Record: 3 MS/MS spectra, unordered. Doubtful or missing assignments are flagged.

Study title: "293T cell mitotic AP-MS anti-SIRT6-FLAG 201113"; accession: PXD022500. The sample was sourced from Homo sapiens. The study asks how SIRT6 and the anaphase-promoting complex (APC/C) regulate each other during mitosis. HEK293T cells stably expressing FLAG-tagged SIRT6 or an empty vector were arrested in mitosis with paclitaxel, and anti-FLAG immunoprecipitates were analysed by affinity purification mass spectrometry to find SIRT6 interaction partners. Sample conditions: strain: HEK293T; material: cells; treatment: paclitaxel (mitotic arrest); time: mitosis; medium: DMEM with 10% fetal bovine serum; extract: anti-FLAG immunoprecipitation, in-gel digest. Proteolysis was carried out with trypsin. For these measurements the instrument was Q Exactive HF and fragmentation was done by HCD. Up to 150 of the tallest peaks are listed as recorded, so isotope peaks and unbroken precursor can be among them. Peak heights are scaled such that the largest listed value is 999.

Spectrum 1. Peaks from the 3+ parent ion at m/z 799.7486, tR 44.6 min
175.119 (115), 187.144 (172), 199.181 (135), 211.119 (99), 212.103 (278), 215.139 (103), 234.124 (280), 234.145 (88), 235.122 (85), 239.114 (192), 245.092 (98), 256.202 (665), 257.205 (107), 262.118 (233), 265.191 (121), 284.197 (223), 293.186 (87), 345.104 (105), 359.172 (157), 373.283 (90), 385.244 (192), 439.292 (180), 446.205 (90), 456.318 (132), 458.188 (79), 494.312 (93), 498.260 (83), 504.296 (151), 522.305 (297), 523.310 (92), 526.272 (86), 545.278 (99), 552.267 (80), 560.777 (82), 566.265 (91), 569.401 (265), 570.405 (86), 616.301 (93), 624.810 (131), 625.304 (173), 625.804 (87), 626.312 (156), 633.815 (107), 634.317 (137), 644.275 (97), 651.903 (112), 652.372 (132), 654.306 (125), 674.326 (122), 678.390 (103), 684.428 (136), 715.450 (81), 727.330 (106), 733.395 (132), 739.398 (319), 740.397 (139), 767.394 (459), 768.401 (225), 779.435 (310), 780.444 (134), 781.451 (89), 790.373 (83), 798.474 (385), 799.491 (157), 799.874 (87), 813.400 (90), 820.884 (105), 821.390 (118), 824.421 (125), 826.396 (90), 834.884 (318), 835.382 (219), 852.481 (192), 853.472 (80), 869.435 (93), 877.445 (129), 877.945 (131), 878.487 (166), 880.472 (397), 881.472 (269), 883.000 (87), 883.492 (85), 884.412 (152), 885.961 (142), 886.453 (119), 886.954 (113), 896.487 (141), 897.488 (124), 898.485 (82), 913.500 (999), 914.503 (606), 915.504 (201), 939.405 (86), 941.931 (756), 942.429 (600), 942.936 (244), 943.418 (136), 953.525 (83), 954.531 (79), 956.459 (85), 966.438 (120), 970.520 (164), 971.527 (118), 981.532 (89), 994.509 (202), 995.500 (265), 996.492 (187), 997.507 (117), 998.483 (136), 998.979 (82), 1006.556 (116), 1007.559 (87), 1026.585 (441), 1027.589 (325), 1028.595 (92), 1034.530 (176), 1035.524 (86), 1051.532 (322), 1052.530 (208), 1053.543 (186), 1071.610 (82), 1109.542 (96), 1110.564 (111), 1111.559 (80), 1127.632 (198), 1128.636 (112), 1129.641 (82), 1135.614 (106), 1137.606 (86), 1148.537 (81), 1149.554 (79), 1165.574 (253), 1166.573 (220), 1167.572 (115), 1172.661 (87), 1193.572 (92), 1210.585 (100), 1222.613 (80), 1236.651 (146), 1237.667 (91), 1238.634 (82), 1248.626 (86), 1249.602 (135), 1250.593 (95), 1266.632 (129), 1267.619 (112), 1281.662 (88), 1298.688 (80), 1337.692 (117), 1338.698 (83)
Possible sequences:
* TIIDKSSEMGIENVILGMPH[+57.0215]R | long shot
* TIIDKSSEMGIENVILGM[+57.0215]PHR | long shot
Neutral mass: 2396.224 Da
Peak labels for the first candidate: 767.394 y6, 880.472 y7, 881.472 y7 isotope, 768.401 y6 isotope, 187.144 a2, 654.306 y5, 175.119 y1, 215.139 b2, 1222.613 y10

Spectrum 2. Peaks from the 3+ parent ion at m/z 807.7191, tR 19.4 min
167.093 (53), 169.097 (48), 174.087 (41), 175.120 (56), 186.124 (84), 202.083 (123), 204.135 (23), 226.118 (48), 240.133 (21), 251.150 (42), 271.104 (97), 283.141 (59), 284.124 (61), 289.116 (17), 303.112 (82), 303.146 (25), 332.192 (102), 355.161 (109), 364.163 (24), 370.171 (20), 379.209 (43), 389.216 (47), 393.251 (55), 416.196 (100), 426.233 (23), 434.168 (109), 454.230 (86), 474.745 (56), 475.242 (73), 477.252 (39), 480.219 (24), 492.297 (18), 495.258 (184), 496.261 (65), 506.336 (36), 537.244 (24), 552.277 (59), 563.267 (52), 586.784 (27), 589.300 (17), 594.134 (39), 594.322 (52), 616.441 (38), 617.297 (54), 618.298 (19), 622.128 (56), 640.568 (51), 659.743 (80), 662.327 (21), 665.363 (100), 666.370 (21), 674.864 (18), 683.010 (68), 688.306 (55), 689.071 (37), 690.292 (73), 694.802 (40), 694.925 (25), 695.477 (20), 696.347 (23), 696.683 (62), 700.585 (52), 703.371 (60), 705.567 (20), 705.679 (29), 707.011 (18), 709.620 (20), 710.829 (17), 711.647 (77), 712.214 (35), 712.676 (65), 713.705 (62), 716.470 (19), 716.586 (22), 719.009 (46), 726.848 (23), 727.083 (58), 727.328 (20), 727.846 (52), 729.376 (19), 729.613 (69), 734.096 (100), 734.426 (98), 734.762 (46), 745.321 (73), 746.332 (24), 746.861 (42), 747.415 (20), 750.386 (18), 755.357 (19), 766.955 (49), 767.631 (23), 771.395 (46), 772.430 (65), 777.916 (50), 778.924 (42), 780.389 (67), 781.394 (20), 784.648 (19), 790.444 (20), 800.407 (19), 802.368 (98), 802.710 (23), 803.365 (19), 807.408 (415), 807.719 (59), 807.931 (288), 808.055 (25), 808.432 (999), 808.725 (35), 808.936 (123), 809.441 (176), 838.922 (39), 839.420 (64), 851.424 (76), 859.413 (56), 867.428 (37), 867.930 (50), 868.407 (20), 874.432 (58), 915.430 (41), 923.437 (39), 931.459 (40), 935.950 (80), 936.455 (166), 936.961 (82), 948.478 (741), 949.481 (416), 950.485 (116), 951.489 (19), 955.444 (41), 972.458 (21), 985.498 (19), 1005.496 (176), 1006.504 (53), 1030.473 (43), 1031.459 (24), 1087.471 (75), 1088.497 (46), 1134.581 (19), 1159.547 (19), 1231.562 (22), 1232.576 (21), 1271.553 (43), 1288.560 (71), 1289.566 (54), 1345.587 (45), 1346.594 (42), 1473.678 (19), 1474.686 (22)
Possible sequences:
* NSSYVHGGLDSNGK[+57.0215]PADAVYGQK | toss-up
* NSSYVHGGLD[+57.0215]SNGKPADAVYGQK | long shot
Neutral mass: 2420.135 Da
Peak labels for the first candidate: 948.478 y9, 949.481 y9 isotope, 495.258 y4, 936.455 y18++ isotope, 202.083 b2, 950.485 y9 2nd isotope, 434.168 b4-H2O, 355.161 int PADA, 332.192 y3, 665.363 y6, 271.104 b3-H2O, 454.230 int PADAV, 936.961 y18++ 2nd isotope, 935.950 y18++, 851.424 y8, 745.321 b7, 1288.560 b13, 780.389 y7, 496.261 y4 isotope, 839.420 y16++ isotope, 284.124 int PAD, 807.719 p+++, 474.745 y9++, 688.306 b6, 1289.566 b13 isotope, 617.297 int PADAVY, 594.322 y5, 867.930 y17++ isotope, 1030.473 b10, 955.444 b19-NH3++, 915.430 b9, 174.087 a2, 931.459 y9-NH3, 838.922 y16++, 867.428 y17++, 808.055 p+++ isotope, 364.163 b7-H2O++, 696.347 y13++, 1474.686 b14 isotope, 666.370 y6 isotope, 781.394 y7 isotope, 727.328 b7-H2O, 985.498 y19++, 951.489 y9 3rd isotope, 618.298 int PADAVY isotope, 1473.678 b14, 289.116 b3

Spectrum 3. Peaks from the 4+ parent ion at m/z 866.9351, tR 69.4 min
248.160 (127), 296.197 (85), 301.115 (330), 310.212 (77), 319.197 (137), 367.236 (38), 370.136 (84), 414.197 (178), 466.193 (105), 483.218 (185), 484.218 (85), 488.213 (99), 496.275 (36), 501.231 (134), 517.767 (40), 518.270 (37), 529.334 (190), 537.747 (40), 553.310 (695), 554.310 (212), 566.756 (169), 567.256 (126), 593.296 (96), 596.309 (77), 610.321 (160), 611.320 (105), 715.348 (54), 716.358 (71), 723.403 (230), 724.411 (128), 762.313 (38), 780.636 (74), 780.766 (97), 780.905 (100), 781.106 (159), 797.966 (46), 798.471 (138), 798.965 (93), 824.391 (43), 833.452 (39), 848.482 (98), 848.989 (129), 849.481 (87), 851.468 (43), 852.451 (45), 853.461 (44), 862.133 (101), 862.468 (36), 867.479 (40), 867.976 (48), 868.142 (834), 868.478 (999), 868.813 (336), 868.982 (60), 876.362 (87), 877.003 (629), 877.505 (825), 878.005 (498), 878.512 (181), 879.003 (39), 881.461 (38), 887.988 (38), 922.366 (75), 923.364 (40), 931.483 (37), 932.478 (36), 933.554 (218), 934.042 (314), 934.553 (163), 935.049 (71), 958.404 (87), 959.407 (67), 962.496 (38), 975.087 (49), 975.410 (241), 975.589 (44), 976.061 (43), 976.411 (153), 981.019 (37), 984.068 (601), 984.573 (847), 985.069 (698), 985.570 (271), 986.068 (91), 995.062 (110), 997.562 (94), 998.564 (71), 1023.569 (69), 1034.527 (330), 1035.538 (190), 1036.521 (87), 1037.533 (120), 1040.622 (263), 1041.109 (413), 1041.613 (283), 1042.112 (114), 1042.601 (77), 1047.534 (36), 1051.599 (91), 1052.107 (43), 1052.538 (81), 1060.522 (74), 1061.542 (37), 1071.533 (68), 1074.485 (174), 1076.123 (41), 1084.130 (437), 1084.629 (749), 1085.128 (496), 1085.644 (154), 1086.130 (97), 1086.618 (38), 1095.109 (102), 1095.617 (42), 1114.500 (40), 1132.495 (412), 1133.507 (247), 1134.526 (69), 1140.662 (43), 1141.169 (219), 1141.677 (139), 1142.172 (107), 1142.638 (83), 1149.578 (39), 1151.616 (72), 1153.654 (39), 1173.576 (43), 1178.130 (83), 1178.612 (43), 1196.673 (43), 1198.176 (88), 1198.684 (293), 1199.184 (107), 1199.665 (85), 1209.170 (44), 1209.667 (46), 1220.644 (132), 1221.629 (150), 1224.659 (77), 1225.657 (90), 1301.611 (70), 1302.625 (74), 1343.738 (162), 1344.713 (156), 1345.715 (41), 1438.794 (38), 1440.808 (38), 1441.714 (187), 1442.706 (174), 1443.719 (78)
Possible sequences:
* ATM[+15.9949]AQNENVVVQPVVAENIPVIPLSDS[+79.9663]PPPSR | toss-up
* ATM[+15.9949]AQNENVVVQPVVAENIPVIPLS[+79.9663]DSPPPSR | long shot
Protein match: NK-tumor recognition protein (NKTR, P30414) | Protein positions: 587-618 | Neutral mass: 3463.711 Da
Peak labels for the first candidate: 553.310 y5, 1132.495 y10, 1034.527 y10-H3PO4, 1133.507 y10 isotope, 975.410 b9, 554.310 y5 isotope, 1035.538 y10-H3PO4 isotope, 1441.714 y13, 1442.706 y13 isotope, 1074.485 b10, 566.756 y10++, 1343.738 y13-H3PO4, 976.411 b9 isotope, 567.256 y10++ isotope, 958.404 b9-NH3, 876.362 b8, 1443.719 y13 2nd isotope, 922.366 y8, 1302.625 b12 isotope, 1301.611 b12, 959.407 b9-NH3 isotope, 824.391 y8-H3PO4, 1196.673 y23-H3PO4++, 1173.576 b11, 923.364 y8 isotope, 1114.500 y10-H2O, 517.767 y10-H3PO4++, 762.313 b7, 518.270 y10-H3PO4++ isotope